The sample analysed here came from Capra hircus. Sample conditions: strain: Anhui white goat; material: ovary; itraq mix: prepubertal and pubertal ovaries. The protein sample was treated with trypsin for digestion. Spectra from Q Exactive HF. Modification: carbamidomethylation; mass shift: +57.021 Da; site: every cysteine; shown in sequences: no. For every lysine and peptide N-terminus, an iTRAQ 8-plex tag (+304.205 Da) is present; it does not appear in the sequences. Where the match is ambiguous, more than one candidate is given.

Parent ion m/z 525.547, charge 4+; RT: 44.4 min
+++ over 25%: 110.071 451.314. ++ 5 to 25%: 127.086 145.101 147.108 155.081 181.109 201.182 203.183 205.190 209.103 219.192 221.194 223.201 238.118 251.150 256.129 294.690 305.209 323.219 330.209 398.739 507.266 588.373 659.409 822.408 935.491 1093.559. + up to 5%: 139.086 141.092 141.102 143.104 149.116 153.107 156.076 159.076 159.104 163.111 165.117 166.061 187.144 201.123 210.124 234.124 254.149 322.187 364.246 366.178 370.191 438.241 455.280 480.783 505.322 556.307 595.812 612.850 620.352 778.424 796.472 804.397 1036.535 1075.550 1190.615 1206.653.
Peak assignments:
* 110.071 = imm H
* 159.076 = internal GT
* 181.109 = internal HA-28
* 201.123 = internal LS
* 209.103 = internal HA
* 251.150 = internal LH
* 294.690 = y2^2
* 305.209 = intact tag
* 322.187 = internal LHA
* 330.209 = y3^2
* 366.178 = internal DLH
* 398.739 = y4^2
* 451.314 = y1
* 455.280 = y5^2
* 556.307 = y7^2
* 588.373 = y2
* 612.850 = y8^2
* 659.409 = y3
* 796.472 = y4
* 1190.615 = b9
Proposed peptide: PGTLSDLSDLHAHK
Assignment confidence: secure, 99%
Modifications: only the fixed ones
Chemical formula: C78[13C]14H151N25[15N]2O28
Bonds covered: 7 of 13
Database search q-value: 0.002
Precursor neutral mass: 2098.159 Da
Peptide ends: one end was not made by the enzyme
Residues whose order the peaks leave open: P1-D6, S8-D9